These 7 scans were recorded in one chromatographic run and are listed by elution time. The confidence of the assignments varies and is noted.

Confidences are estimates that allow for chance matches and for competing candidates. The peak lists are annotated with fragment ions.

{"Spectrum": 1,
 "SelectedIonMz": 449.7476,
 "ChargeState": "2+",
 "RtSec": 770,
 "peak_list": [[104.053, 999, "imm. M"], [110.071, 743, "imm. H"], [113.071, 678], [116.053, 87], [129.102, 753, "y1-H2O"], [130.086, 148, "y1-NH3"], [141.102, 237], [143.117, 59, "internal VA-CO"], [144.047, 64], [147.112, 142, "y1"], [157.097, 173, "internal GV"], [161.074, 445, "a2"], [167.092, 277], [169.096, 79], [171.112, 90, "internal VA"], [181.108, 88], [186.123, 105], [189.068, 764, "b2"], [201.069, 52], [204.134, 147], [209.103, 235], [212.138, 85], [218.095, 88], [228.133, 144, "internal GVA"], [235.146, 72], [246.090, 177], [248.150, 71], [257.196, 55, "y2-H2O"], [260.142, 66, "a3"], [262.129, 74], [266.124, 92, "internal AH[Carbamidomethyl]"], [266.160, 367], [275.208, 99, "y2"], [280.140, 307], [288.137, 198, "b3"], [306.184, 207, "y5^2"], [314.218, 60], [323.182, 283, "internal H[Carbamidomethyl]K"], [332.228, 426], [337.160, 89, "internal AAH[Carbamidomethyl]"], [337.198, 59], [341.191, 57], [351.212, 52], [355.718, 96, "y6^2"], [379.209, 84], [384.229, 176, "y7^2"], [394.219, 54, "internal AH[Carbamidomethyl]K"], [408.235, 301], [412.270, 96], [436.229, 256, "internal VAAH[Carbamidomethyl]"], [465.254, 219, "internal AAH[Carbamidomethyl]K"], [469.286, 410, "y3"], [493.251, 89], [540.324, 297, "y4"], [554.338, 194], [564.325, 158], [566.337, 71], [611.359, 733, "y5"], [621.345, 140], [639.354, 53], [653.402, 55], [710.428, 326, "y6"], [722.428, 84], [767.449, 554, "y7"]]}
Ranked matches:
* MGVAAH[Carbamidomethyl]KK [40%]
* MGVAAHK[Carbamidomethyl]K [30%]

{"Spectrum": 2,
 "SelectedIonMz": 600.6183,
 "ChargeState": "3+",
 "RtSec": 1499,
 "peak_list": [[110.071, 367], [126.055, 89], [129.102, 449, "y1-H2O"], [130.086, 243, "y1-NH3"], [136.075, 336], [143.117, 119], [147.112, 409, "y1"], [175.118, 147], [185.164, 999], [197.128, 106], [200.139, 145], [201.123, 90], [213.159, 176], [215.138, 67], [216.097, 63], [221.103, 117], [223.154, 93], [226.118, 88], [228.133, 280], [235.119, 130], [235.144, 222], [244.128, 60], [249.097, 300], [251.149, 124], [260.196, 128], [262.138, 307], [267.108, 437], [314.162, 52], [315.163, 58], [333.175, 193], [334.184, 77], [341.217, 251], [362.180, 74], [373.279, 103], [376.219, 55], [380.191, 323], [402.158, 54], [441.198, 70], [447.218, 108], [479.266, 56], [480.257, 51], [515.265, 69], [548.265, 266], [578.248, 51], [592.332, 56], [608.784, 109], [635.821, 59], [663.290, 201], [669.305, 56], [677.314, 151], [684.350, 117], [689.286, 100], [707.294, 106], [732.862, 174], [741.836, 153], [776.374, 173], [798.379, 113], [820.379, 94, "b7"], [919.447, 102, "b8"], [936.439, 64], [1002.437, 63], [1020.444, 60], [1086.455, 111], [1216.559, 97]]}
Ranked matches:
* QTSDFLQVC[Carbamidomethyl]NDTLEK with an M+2 precursor [35%]
* EVMAEFSDAVTEETLK with an M+1 precursor [15%]

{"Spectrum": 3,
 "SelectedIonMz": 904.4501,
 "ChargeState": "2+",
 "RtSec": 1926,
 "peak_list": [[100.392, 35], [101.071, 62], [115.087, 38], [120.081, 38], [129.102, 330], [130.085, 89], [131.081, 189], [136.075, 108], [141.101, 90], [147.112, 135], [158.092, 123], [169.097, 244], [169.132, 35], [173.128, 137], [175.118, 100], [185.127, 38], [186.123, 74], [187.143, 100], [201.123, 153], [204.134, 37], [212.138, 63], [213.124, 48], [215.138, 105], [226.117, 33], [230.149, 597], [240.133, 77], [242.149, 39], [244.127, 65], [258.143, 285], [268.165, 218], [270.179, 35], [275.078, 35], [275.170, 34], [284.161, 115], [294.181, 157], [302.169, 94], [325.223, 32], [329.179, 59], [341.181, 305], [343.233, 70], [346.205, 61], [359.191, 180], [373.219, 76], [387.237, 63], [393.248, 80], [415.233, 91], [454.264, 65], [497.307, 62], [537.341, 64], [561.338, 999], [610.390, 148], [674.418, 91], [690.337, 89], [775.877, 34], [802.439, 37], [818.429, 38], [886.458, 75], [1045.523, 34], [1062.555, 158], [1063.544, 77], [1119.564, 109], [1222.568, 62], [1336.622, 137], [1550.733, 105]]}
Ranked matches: none found

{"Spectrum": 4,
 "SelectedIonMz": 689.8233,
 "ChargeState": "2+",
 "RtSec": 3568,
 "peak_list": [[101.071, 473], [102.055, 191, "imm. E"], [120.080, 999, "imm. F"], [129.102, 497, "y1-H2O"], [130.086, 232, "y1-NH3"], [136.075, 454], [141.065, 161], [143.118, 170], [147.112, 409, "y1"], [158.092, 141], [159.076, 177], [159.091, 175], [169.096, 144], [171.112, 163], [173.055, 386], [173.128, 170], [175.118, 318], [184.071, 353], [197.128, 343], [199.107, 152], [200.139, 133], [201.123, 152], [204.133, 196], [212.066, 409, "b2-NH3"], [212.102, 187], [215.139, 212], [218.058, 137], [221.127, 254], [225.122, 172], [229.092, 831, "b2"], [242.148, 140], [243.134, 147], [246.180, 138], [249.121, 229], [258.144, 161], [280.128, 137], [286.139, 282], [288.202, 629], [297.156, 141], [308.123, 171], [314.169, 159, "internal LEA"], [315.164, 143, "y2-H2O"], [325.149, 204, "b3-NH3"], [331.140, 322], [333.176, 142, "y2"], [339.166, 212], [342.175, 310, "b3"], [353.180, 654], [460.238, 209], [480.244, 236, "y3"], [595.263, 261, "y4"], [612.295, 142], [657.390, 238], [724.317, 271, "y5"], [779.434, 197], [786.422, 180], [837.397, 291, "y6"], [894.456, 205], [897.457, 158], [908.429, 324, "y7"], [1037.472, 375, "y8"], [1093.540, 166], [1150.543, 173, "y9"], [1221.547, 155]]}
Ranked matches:
* NNLEALEDFE[Carbamidomethyl]K [75%]

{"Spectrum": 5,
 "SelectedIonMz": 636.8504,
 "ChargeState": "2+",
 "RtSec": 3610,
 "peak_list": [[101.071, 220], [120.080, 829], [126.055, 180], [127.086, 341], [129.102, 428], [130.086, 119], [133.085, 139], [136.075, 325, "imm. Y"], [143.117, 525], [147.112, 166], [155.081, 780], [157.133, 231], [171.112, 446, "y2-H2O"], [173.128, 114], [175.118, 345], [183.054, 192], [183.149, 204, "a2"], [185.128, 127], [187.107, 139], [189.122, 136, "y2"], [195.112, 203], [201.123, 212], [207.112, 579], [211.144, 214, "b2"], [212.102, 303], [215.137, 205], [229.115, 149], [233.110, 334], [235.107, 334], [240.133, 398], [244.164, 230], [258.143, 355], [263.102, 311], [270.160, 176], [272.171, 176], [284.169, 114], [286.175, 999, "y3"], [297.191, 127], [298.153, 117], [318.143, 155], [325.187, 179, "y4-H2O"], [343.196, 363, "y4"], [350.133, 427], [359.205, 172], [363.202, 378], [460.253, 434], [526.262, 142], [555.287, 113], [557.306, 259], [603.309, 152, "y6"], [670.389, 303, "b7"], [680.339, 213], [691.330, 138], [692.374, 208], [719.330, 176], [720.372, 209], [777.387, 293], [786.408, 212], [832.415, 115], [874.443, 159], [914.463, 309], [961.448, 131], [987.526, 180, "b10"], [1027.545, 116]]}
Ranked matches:
* IPPPPPAPYGPGI [85%]
Intensity explained: 21%
Species: Homo sapiens
Peptide ends: one end was not made by the enzyme

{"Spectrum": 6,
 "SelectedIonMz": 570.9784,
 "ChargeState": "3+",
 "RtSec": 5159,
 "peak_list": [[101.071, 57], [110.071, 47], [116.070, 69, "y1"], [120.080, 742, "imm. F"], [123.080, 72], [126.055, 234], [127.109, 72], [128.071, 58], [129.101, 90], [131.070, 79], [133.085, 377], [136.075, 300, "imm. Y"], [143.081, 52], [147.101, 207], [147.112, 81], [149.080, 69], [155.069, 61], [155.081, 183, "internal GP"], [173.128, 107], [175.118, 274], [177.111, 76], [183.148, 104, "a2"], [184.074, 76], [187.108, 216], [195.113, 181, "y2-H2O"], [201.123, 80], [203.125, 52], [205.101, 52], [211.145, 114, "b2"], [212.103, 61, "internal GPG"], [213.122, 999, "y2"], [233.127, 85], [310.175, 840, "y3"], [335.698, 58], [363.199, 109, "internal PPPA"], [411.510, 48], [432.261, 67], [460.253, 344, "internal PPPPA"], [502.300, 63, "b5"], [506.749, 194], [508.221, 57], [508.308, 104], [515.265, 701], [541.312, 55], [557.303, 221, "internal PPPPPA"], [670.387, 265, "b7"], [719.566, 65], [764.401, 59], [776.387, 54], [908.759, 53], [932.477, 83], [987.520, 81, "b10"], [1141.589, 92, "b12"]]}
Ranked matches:
* IPPPPPAPYGPGIFPPP [99%]
Intensity explained: 53%
Species: Homo sapiens
Peptide ends: one end was not made by the enzyme

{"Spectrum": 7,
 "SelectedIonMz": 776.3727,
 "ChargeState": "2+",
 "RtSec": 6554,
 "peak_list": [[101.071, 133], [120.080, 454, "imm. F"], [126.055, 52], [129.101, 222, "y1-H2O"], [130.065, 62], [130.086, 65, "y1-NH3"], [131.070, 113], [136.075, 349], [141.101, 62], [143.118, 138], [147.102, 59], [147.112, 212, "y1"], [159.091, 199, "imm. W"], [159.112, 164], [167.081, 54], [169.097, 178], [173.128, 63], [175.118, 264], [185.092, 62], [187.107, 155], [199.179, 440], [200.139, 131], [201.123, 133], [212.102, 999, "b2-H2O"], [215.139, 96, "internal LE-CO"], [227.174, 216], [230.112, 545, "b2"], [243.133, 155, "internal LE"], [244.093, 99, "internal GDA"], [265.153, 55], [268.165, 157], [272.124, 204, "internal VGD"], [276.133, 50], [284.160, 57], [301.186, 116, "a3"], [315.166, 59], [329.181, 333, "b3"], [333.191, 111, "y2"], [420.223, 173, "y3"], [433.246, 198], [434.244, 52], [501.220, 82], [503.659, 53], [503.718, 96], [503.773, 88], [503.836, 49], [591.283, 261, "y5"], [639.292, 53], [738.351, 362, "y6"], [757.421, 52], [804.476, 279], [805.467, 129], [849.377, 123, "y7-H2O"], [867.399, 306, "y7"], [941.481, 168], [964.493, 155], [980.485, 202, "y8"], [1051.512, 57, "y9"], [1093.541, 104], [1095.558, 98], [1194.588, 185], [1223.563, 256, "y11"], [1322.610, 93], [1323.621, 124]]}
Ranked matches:
* [Carbamyl]-SVVGDALEFGNSWK [85%]
Intensity explained: 51%
Species: Homo sapiens

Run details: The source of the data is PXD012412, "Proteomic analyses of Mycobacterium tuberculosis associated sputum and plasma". The study's record names Mycobacterium tuberculosis and Homo sapiens. Proteins digested by filter-aided sample preparation (FASP) with trypsin; shotgun LC-MS/MS on an Ultimate 3000 nano-LC coupled to a Q Exactive mass spectrometer, data-dependent acquisition. Experimental condition: extract: FASP tryptic digest. Digestion protease: trypsin. Acquired on Q Exactive with HCD.